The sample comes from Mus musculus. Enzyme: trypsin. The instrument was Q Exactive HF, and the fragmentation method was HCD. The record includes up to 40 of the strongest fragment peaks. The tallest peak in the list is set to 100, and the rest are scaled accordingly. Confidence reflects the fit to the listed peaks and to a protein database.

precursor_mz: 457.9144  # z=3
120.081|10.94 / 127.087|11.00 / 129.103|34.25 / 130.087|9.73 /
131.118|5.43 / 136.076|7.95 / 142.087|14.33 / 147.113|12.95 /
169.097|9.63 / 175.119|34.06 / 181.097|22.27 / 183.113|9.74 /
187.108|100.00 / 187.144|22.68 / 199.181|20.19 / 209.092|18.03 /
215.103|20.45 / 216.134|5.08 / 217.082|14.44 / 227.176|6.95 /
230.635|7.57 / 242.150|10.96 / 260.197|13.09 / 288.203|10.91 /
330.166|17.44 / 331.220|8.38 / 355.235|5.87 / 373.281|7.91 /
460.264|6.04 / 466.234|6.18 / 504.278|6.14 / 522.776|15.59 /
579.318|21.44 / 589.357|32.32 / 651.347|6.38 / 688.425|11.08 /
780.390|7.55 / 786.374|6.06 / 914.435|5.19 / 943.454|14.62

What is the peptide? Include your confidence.
  DVLLQVEDERR (confidence 0.99)

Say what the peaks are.
175.119 = y1, 187.108 = a2, 215.103 = b2, 230.635 = y3++, 331.220 = y2, 355.235 = internal LLQ, 460.264 = y3, 466.234 = y7++, 522.776 = y8++, 579.318 = y9++, 786.374 = y6-NH3, 914.435 = y7-NH3
Probable co-eluting peptide: TLSKYEFSEIR [z=3] - 288.203 = y2, 504.278 = y4, 651.347 = y5, 780.390 = y6, 943.454 = y7